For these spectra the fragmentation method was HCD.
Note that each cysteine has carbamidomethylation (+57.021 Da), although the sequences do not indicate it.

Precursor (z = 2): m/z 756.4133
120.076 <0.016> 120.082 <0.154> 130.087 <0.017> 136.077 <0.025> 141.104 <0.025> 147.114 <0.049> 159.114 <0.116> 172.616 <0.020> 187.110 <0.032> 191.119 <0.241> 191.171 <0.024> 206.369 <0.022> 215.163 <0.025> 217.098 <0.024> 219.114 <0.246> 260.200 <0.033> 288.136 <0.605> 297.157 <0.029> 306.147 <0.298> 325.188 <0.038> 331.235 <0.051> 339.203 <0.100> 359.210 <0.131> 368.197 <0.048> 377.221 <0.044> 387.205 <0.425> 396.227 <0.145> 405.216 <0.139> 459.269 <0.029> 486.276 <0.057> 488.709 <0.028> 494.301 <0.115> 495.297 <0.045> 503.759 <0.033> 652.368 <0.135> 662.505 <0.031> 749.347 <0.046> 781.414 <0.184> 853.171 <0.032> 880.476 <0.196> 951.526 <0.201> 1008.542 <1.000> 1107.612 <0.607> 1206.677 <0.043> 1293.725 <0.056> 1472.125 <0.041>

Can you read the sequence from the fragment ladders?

The 2+ precursor at m/z 756.4133 corresponds to a neutral mass of 1510.812 Da.

Start at 19.018 (water plus a proton) and follow the y series from the C-terminus:
y1 147.114: +128.096 = K
y2 260.200: +113.086 = L/I
y3 331.235: +71.035 = A
y4 494.301: +163.066 = Y
y6 652.368: +158.067 = maybe A + S, or G + T; order not shown
y7 781.414: +129.046 = E
y8 880.476: +99.062 = V
y9 951.526: +71.050 = A
y10 1008.542: +57.016 = G
y11 1107.612: +99.070 = V
y12 1206.677: +99.065 = V
y13 1293.725: +87.048 = S
From the last y ion to the intact peptide (MH+): 218.09 = maybe A + F; order not shown

From a start of one proton (1.007), the b ions read from the N-terminal end:
b2 219.114: +218.107 = maybe A + F; order not shown
b3 306.147: +87.033 = S
b4 405.216: +99.069 = V

The steps fix [218.107 Da]SVVGAVE[158.067 Da]YALK, where a mass stands for residues that they leave open. L = Leu or Ile.

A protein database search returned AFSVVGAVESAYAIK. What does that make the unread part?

218.107 Da is AF, whose residues add up to 218.106.
158.067 Da is SA, whose residues add up to 158.069.
Peptide mass: 1510.803 Da (calculated).

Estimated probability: 0.99
What each peak is: {"147.114": "y_1", "260.200": "y_2", "331.235": "y_3", "494.301": "y_4", "652.368": "y_6", "781.414": "y_7", "880.476": "y_8", "951.526": "y_9", "1008.542": "y_10", "1107.612": "y_11", "1206.677": "y_12", "1293.725": "y_13", "219.114": "b_2", "306.147": "b_3", "405.216": "b_4", "130.087": "y_1-17", "288.136": "b_3-18", "387.205": "b_4-18", "486.276": "b_5-18", "191.119": "a_2", "377.221": "a_4", "159.114": "internal SV-28", "187.110": "internal SV", "120.082": "Imm-F", "136.077": "Imm-Y"}